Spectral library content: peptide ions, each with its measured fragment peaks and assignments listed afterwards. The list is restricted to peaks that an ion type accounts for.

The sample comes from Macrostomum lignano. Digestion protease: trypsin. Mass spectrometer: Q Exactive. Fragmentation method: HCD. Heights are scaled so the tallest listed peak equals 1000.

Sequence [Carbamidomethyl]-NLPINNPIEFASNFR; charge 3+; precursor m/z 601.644
120.081	421 (Imm-F)
144.077	518 (a1)
172.072	354 (b1)
175.119	307 (y1)
257.160	1000 (a2)
285.156	356 (b2)
325.187	334 (int PIN)
439.229	564 (int PINN)
523.262	253 (y4)
594.299	329 (y5)
723.376	335 (b6)
741.367	496 (y6)
870.408	853 (y7)
1080.541	226 (y9)
How sure: fairly confident, 85%